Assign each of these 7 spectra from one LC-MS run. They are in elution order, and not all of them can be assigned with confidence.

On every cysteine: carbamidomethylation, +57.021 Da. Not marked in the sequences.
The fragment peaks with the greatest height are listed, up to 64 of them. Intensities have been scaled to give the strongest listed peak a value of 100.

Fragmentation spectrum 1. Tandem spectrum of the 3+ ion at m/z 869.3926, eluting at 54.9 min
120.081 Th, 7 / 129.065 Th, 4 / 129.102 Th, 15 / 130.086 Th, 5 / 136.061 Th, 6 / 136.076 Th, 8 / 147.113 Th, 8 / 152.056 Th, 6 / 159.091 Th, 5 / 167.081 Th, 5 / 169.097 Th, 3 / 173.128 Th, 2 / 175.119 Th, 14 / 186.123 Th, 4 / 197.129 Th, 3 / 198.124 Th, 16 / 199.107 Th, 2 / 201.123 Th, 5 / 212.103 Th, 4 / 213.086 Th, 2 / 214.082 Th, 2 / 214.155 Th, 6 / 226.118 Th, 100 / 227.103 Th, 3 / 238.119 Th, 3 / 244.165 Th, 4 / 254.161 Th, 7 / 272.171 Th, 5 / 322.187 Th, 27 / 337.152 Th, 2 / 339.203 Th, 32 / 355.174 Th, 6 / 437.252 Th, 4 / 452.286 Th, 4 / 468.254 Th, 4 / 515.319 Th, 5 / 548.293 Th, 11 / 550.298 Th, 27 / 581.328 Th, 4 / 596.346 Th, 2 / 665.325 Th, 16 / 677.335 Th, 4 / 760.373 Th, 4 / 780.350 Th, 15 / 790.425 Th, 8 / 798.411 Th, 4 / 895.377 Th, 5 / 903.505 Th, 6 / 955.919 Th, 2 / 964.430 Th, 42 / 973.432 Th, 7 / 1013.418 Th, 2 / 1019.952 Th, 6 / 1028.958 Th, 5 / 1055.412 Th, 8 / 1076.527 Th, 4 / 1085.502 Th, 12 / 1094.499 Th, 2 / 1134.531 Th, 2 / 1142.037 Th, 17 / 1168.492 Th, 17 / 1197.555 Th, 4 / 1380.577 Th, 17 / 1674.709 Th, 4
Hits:
1) PQILEPRPQS[+79.9663]PDLCDDDVEFR: 99%
Modified residues: phosphorylation on S10
Monoisotopic mass: 2605.1520 Da
Backbone bonds with an ion: 13 of 20
Protein match: Septin-4 (Septin4, P28661)
Organism: Mus musculus
Residues the ladder does not order: P1-Q2, P6-S10, P11-D12, V18-E19
Identified fragments: imm F at 120.081 | y1+ at 175.119 | a2+ at 198.124 | internal EP-CO at 199.107 | internal PD at 213.086 | b2+ at 226.118 | internal EP at 227.103 | internal PR at 254.161 | y2+ at 322.187 | b3+ at 339.203 | b4+ at 452.286 | y4+ at 550.298 | b5+ at 581.328 | y5+ at 665.325 | y6+ at 780.350 | y7+ at 895.377 | y16-H3PO4++ at 964.430 | y16++ at 1013.418 | y8+ at 1055.412 | y18-H3PO4++ at 1085.502 | y19-H3PO4++ at 1142.037 | y9+ at 1168.492 | y11+ at 1380.577 | y14-H3PO4+ at 1674.709

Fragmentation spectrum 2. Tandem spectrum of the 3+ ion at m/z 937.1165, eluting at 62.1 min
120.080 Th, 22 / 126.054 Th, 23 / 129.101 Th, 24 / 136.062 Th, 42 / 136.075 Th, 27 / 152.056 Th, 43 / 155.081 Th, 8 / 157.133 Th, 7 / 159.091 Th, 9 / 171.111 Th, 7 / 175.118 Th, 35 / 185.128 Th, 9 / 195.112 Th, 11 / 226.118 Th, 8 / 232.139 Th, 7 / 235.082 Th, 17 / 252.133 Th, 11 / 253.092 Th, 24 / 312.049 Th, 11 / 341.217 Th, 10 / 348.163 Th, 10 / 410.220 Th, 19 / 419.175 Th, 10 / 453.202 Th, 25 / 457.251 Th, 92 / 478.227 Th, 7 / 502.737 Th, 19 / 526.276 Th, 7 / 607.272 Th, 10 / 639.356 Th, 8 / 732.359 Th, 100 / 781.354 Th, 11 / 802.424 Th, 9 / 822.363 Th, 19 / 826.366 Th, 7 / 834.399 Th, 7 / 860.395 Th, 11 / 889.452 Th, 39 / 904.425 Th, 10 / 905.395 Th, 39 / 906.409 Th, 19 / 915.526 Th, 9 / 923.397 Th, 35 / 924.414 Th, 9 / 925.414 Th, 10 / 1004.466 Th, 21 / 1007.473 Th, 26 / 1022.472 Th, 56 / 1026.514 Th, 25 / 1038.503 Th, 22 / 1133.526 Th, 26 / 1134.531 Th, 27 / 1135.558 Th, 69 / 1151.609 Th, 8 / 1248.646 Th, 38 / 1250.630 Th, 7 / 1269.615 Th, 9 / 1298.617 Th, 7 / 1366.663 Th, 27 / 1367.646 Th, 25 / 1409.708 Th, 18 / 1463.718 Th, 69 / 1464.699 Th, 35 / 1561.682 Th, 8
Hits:
1) PPPGEESQTVILPPGWHSYLS[+79.9663]PQGR: 98%
Modified residues: phosphorylation on S21
Monoisotopic mass: 2808.3272 Da
Backbone bonds with an ion: 11 of 24
Protein match: Growth arrest-specific protein 7 (Gas7, Q60780)
Organism: Mus musculus
Residues the ladder does not order: P3-E5, S7-Q8, P13-S21, P22-Q23
Identified fragments: imm Y at 136.075 | internal PG at 155.081 | imm W at 159.091 | y1+ at 175.118 | b2+ at 195.112 | internal PQ at 226.118 | y2+ at 232.139 | internal PPG at 252.133 | y4+ at 457.251 | b5+ at 478.227 | y5-H3PO4+ at 526.276 | b6+ at 607.272 | y6-H3PO4+ at 639.356 | y13-H3PO4++ at 732.359 | y13++ at 781.354 | y7-H3PO4+ at 802.424 | b8+ at 822.363 | y8-H3PO4+ at 889.452 | b9-H2O+ at 905.395 | b9+ at 923.397 | b10-H2O+ at 1004.466 | b10+ at 1022.472 | y9-H3PO4+ at 1026.514 | b11+ at 1135.558 | b12+ at 1248.646 | y11-H3PO4+ at 1269.615 | y12-H3PO4+ at 1366.663 | y13-H3PO4+ at 1463.718 | y13+ at 1561.682

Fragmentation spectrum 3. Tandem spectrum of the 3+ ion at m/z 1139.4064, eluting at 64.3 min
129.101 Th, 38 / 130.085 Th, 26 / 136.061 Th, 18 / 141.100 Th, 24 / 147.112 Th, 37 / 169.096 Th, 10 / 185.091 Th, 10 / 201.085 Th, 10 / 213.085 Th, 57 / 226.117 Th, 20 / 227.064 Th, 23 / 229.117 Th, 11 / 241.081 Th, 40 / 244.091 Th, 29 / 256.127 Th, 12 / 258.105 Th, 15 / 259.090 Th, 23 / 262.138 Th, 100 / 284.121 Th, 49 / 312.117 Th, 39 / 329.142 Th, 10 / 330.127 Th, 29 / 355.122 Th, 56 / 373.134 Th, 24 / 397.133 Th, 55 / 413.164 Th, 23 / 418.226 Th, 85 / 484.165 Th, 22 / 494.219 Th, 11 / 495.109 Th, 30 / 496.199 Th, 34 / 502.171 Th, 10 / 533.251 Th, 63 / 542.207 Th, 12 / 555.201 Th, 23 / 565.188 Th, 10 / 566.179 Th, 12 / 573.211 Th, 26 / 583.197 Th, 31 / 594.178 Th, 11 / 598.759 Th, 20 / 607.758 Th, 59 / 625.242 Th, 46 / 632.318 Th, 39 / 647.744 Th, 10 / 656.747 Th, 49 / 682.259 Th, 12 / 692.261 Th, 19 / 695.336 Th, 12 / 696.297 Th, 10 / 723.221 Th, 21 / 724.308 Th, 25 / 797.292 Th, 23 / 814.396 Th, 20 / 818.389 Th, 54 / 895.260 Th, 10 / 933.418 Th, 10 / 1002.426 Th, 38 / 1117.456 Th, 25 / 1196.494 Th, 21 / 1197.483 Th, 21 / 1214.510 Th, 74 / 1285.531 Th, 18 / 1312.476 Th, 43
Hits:
1) EDQEAPDS[+79.9663]DVEVDS[+79.9663]VEEAPDS[+79.9663]DGEVDGVDK: 75%
Identified fragments: y1-H2O+ at 129.101 | y1-NH3+ at 130.085 | internal AP-CO at 141.100 | y1+ at 147.112 | internal AP at 169.096 | internal PD-CO at 185.091 | internal EA at 201.085 | internal PD at 213.085 | b2-H2O+ at 227.064 | internal VE at 229.117 | internal EE-H2O at 241.081 | internal DQ at 244.091 | internal QE at 258.105 | internal EE at 259.090 | y2+ at 262.138 | internal APD at 284.121 | internal EEA-H2O at 312.117 | internal QEA at 329.142 | internal EEA at 330.127 | b3-H2O+ at 355.122 | b3+ at 373.134 | internal EAPD at 413.164 | y4+ at 418.226 | b4-H2O+ at 484.165 | internal PDS[+79.9663]D at 495.109 | b4+ at 502.171 | y5+ at 533.251 | b5-H2O+ at 555.201 | b5+ at 573.211 | internal PDS[+79.9663]DV at 594.178 | y12-H3PO4++ at 607.758 | y6+ at 632.318 | y12-H2O++ at 647.744 | y12++ at 656.747 | y13++ at 692.261 | internal PDS[+79.9663]DVE at 723.221 | y8+ at 818.389 | y9+ at 933.418 | y10-H3PO4+ at 1002.426 | y11-H3PO4+ at 1117.456 | y12-H3PO4+ at 1214.510 | y13-H3PO4+ at 1285.531 | y12+ at 1312.476

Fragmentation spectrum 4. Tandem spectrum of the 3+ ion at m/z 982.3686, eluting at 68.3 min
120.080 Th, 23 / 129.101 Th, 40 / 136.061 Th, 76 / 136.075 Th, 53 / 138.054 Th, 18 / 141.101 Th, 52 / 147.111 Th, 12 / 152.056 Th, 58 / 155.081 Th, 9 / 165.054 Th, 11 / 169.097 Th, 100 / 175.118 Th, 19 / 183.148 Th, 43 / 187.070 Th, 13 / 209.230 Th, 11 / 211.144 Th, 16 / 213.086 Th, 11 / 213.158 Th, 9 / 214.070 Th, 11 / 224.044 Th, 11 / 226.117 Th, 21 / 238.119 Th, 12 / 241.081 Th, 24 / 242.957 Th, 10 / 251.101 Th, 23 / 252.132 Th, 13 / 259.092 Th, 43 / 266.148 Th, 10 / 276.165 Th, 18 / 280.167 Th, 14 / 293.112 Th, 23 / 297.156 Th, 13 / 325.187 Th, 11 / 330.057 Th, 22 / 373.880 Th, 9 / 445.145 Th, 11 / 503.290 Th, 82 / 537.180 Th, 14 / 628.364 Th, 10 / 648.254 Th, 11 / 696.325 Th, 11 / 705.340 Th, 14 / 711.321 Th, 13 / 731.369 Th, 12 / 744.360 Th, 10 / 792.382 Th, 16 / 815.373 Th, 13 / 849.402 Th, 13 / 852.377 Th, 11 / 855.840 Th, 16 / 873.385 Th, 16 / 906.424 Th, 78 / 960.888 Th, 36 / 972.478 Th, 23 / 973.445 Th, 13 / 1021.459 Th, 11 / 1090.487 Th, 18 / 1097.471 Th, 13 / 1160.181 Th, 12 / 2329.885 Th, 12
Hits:
1) APLSFTNPLHS[+79.9663]DDS[+79.9663]DS[+79.9663]DGGSSDGAVTR: 45%
2) APLS[+79.9663]FTNPLHS[+79.9663]DDSDS[+79.9663]DGGSSDGAVTR: 10%
3) APLS[+79.9663]FTNPLHSDDS[+79.9663]DS[+79.9663]DGGSSDGAVTR: 5%
4) APLS[+79.9663]FT[+79.9663]NPLHSDDSDS[+79.9663]DGGSSDGAVTR: 5%
The peaks do not settle the modification site.
Identified fragments under the best match: imm F at 120.080 | a2+ at 141.101 | b2+ at 169.097 | y1+ at 175.118 | y2+ at 276.165 | internal NPL at 325.187 | y5+ at 503.290 | b7+ at 731.369 | y8+ at 792.382 | y9+ at 849.402 | y10+ at 906.424 | y11+ at 1021.459

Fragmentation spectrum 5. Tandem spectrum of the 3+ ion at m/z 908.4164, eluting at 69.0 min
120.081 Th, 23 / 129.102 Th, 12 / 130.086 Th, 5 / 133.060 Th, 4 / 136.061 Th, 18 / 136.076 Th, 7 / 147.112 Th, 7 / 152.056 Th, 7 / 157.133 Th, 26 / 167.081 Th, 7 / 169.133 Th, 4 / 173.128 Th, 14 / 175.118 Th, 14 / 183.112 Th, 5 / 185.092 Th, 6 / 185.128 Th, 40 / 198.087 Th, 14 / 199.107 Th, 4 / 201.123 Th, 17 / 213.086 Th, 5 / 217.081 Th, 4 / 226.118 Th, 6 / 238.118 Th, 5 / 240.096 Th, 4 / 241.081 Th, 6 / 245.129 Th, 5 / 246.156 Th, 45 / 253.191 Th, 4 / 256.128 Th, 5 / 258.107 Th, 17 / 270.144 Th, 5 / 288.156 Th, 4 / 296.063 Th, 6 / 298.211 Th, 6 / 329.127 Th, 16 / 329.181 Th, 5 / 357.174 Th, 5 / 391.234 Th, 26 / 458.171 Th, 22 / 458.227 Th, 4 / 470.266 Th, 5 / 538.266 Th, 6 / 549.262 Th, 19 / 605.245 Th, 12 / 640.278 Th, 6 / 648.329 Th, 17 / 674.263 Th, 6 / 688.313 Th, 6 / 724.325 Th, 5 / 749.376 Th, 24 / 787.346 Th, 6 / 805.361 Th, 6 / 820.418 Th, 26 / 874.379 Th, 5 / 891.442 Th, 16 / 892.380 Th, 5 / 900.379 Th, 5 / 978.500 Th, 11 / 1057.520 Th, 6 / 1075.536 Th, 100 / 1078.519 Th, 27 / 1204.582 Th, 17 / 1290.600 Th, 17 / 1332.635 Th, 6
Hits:
1) S[+79.9663]QMEFSISSLSIQEPSAATVTSDAR at M+1: 98%
Modified residues: phosphorylation on S1
Monoisotopic mass: 2721.2205 Da
Backbone bonds with an ion: 10 of 24
Protein match: Uncharacterized protein C1orf198 homolog (Q8C3W1)
Organism: Mus musculus
Residues the ladder does not order: S1-Q2, M3-I12, P15-A17, T21-D23
Identified fragments: imm F at 120.081 | internal PS-H2O at 167.081 | internal SI-CO at 173.128 | y1+ at 175.118 | internal SI-H2O at 183.112 | internal PS at 185.092 | b2-H3PO4+ at 198.087 | internal SI at 201.123 | internal PSA-H2O at 238.118 | internal QE-H2O at 240.096 | y2+ at 246.156 | internal PSA at 256.128 | internal QE at 258.107 | internal SIS-H2O at 270.144 | internal SIS at 288.156 | b2+ at 296.063 | b3-H3PO4+ at 329.127 | internal SIQ at 329.181 | b4-H3PO4+ at 458.171 | y11++ at 538.266 | y5+ at 549.262 | y6+ at 648.329 | y7+ at 749.376 | b7-H3PO4+ at 805.361 | y8+ at 820.418 | b8-H3PO4+ at 892.380 | y11-H2O+ at 1057.520 | y11+ at 1075.536 | y12+ at 1204.582 | y13+ at 1332.635

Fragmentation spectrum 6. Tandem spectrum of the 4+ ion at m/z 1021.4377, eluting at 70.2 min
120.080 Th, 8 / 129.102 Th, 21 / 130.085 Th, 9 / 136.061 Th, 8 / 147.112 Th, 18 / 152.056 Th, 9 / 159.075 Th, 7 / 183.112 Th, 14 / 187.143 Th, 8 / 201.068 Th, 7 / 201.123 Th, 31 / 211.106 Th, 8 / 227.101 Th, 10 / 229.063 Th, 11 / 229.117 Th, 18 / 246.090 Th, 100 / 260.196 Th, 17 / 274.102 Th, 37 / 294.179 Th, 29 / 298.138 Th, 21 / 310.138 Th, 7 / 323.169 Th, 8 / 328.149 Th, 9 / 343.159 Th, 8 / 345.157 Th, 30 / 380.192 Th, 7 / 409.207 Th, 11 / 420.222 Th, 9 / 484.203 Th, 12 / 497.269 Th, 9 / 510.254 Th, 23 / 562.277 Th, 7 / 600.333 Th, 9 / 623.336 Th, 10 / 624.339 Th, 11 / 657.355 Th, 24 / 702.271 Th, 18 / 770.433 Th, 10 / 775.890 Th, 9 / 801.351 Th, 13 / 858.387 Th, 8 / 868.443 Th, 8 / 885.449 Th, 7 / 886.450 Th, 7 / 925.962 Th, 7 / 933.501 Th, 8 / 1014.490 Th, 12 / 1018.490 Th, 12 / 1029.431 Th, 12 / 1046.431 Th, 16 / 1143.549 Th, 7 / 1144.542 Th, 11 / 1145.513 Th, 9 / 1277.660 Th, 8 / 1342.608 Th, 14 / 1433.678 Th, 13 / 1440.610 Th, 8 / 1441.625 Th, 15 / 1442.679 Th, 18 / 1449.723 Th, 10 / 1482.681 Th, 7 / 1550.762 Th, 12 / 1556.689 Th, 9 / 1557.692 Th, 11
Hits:
1) MNVPETMNEVLDM[+15.9949]S[+79.9663]DDEGEDAITGDTDKYLGPQDLK at M+1: 75%
2) MNVPETM[+15.9949]NEVLDMS[+79.9663]DDEGEDAITGDTDKYLGPQDLK at M+1: 10%
3) MNVPET[+79.9663]MNEVLDM[+15.9949]SDDEGEDAITGDTDKYLGPQDLK at M+1: 5%
The peaks do not settle the modification site.
Identified fragments under the best match: y1-H2O+ at 129.102 | y1-NH3+ at 130.085 | y1+ at 147.112 | b2-NH3+ at 229.063 | b2+ at 246.090 | y2+ at 260.196 | internal TGD at 274.102 | internal PET-H2O at 310.138 | internal PET at 328.149 | internal NEV at 343.159 | b3+ at 345.157 | y5+ at 600.333 | y6+ at 657.355 | internal PETMNE at 702.271 | y7+ at 770.433 | y14++ at 775.890 | y8+ at 933.501 | y19++ at 1018.490 | b9+ at 1046.431 | y11+ at 1277.660 | y13+ at 1449.723 | y14+ at 1550.762

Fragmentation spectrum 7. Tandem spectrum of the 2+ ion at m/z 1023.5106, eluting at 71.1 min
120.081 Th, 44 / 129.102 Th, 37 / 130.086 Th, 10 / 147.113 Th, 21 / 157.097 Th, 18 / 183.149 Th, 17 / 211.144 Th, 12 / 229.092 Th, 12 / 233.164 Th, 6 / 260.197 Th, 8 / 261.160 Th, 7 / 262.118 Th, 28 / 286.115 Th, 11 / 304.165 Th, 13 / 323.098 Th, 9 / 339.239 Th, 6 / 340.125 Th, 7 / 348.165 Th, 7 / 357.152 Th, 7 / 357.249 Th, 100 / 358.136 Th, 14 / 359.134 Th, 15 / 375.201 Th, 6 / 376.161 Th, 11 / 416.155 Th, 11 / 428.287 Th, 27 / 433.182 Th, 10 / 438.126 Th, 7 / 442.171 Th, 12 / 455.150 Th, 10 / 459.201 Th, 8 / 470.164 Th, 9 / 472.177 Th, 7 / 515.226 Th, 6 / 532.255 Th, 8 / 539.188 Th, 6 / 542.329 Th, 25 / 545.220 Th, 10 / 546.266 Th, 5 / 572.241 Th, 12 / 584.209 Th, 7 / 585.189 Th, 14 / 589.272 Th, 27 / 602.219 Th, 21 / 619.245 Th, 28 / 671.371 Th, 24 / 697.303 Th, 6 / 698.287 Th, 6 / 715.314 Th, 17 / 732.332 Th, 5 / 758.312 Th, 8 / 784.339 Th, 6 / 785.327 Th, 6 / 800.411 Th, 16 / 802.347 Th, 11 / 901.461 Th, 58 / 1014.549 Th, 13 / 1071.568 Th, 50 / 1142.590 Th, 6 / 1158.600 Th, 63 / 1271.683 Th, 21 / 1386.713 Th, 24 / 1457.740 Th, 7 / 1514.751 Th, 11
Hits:
1) [+43.0058]-IFNNGADLSGITEENAPLK: 40%
Identified fragments: imm F at 120.081 | a1+ at 129.102 | y1-NH3+ at 130.086 | y1+ at 147.113 | b1+ at 157.097 | internal PL-CO at 183.149 | internal PL at 211.144 | internal NN at 229.092 | y2+ at 260.197 | internal FN at 262.118 | internal NNG at 286.115 | b2+ at 304.165 | y3-H2O+ at 339.239 | internal NNGA at 357.152 | y3+ at 357.249 | internal NGAD at 358.136 | internal FNN at 376.161 | y4+ at 428.287 | internal FNNG at 433.182 | b4-NH3+ at 515.226 | b4+ at 532.255 | y5+ at 542.329 | b5-NH3+ at 572.241 | b5+ at 589.272 | y6+ at 671.371 | b7-NH3+ at 758.312 | y7+ at 800.411 | y8+ at 901.461 | y9+ at 1014.549 | y10+ at 1071.568 | y11+ at 1158.600 | y12+ at 1271.683 | y13+ at 1386.713 | y14+ at 1457.740

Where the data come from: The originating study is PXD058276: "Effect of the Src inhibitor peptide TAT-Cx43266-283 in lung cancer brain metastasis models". The analysed material came from Mus musculus. Sample details: extract: phosphopeptides (titanium dioxide enrichment). Digestion: trypsin. These spectra were measured on Q Exactive.